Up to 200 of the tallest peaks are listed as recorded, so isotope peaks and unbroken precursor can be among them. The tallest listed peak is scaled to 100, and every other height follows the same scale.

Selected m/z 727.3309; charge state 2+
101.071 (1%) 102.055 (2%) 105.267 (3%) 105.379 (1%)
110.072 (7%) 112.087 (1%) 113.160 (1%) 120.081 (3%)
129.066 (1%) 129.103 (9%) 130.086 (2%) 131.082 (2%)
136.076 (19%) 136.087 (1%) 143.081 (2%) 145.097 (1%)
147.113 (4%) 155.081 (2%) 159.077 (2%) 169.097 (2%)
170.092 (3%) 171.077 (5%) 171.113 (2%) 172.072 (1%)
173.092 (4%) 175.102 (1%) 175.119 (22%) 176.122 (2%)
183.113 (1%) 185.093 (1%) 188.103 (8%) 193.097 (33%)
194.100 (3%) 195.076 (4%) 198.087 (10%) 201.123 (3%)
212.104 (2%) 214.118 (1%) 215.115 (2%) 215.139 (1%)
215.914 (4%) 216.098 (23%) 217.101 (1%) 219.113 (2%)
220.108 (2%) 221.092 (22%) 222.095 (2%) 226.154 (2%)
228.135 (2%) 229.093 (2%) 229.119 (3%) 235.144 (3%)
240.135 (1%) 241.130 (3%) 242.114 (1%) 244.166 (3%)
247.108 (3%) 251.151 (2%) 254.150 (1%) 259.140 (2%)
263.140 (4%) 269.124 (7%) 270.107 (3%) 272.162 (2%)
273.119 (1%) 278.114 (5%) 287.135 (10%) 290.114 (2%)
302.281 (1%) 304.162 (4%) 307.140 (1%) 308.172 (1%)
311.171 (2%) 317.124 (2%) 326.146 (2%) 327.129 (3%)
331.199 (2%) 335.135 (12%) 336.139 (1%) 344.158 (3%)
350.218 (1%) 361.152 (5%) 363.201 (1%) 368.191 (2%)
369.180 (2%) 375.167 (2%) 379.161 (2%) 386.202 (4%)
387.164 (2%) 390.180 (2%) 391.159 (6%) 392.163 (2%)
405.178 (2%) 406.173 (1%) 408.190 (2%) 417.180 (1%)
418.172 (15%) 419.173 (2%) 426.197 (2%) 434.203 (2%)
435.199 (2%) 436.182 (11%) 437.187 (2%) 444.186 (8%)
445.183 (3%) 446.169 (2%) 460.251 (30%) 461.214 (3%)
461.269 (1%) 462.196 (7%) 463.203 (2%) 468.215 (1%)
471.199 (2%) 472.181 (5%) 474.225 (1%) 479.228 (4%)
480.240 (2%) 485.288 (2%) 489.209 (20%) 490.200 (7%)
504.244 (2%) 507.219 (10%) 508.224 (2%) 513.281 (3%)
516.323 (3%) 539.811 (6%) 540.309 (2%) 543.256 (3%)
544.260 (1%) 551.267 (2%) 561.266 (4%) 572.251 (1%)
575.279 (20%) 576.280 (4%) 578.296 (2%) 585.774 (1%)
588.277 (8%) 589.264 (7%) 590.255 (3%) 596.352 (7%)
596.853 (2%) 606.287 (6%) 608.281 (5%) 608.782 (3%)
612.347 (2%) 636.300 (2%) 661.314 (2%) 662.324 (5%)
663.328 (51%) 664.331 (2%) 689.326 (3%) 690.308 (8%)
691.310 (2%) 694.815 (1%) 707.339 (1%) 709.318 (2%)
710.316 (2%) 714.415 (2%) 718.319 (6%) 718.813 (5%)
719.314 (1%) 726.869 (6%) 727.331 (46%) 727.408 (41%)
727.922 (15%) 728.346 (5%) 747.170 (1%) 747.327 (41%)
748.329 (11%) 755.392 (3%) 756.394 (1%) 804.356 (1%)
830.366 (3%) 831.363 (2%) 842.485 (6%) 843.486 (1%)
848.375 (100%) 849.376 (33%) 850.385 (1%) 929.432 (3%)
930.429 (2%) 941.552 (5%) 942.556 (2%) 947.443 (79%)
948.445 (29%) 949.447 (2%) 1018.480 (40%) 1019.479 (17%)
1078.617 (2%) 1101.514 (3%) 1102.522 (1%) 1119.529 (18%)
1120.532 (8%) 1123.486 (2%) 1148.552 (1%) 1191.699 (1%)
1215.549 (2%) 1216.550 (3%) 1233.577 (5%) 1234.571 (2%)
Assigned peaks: E immonium 102.055, R-NH3 immonium 112.087, internal-TG-CO 131.082, Y immonium 136.076, internal-TA-CO 145.097, internal-TA-H2O 155.081, internal-TG 159.077, internal-AV 171.113, internal-TA 173.092, y1 175.119, y1 isotope 176.122, internal-VT-H2O 183.113, internal-NT-CO 188.103, a2 193.097, a2 isotope 194.100, internal-NT-H2O 198.087, internal-VT 201.123, internal-NT 216.098, internal-NT isotope 217.101, b2 221.092, b2 isotope 222.095, internal-VE 229.119, internal-TAV-H2O 254.150, internal-TAV 272.162, internal-YN 278.114, y2-NH3 287.135, y2 304.162, a3 307.140, b3-H2O 317.124, b3 335.135, b3 isotope 336.139, internal-YNT-H2O 361.152, internal-YNT 379.161, y3-NH3 386.202, a4 408.190, b4-H2O 418.172, b4-H2O isotope 419.173, b4 436.182, b4 isotope 437.187, y4 460.251, y9++ 474.225, a5 479.228, b5-H2O 489.209, b5 507.219, b5 isotope 508.224, y11-H2O++ 551.267, y5 575.279, y5 isotope 576.280, a6 578.296, b6-H2O 588.277, b6-NH3 589.264, b6 606.287, y12-H2O++ 608.281, y12-H2O++ isotope 608.782, b7-H2O 689.326, y6 690.308, y6 isotope 691.310, b7 707.339, precursor-H2O++ 718.319, precursor++ 727.331, y7 747.327, y7 isotope 748.329, y8-H2O 830.366, y8-H2O isotope 831.363, y8 848.375, y8 isotope 849.376, y8 2nd isotope 850.385, y9-H2O 929.432, y9-H2O isotope 930.429, y9 947.443, y9 isotope 948.445, y9 2nd isotope 949.447, y10 1018.480, y10 isotope 1019.479, y11-H2O 1101.514, y11-H2O isotope 1102.522, y11 1119.529, y11 isotope 1120.532, y12-H2O 1215.549, y12-NH3 1216.550, y12 1233.577, y12 isotope 1234.571
Interpretation: GYNTAVTGDDGVER (confidence 99%)
Mods: none | Molecular formula: C59H92N18O25 | Theoretical neutral mass: 1452.6481 Da | Mass error: -0.6 ppm | Bonds covered: 11 of 13 | Source protein: Profilin (PFN1, D8LT76) | Position in protein: 42-55 | Taxon: Ectocarpus siliculosus | Observed mass: 1452.647 Da | Residues whose order the peaks leave open: G1-Y2, G11-V12

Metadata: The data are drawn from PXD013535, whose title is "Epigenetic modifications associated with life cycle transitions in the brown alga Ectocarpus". This one is from Ectocarpus siliculosus. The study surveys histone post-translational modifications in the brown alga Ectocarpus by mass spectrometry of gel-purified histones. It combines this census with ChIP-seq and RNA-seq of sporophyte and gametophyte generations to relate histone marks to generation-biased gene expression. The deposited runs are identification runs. The sample: strain: Ec32; material: histones from isolated nuclei; extract: acid-extracted histones, SDS-PAGE gel band, protease digest. Digestion was done with trypsin. Spectra from Q Exactive HF-X, fragmentation method HCD.